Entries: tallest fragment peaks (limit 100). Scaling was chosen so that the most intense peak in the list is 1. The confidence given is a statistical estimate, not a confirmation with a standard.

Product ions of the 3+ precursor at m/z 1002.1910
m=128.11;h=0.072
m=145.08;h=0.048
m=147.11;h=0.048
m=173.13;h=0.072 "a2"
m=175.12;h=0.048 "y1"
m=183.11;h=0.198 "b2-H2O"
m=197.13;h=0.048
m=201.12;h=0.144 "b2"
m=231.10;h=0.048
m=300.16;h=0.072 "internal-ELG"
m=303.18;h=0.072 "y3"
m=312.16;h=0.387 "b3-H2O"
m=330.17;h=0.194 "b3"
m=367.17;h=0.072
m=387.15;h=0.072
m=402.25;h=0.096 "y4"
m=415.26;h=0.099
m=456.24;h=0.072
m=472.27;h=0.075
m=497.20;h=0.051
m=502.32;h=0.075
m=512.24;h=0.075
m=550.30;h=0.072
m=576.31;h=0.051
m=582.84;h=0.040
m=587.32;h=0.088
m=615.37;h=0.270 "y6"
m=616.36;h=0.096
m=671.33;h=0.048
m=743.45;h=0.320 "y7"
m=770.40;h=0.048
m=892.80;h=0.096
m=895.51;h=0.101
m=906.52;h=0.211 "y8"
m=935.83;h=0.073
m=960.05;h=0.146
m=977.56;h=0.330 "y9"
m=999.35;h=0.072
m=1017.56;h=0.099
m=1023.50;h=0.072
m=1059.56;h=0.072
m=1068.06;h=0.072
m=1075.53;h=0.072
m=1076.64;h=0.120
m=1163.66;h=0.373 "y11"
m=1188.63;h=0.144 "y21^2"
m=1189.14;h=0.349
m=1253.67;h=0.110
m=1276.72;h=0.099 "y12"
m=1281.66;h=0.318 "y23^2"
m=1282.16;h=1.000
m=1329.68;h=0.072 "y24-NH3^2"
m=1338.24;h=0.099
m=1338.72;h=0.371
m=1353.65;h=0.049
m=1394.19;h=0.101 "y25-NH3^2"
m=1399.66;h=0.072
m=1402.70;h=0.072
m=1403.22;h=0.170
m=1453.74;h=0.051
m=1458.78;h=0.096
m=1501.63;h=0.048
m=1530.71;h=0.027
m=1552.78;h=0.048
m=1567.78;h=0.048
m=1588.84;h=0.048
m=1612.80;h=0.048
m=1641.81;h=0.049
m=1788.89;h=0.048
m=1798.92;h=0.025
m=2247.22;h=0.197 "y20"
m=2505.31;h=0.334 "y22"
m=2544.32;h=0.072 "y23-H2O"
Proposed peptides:
#1 VTELGEELTDEERNLLSVAYKNVVGAR	near certain, 99%
Modifications: none
Bonds covered: 15 of 26
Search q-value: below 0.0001
Precursor neutral mass: 3003.551 Da

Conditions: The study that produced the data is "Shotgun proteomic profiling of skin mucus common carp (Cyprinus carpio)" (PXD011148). Sample from Cyprinus carpio. Experimental condition: material: skin mucus; treatment: Ichthyophthirius multifiliis exposure by cohabitation; time: 9 days post-exposure; group: exposed 9 days. For digestion, trypsin was used. Measured on TripleTOF 5600.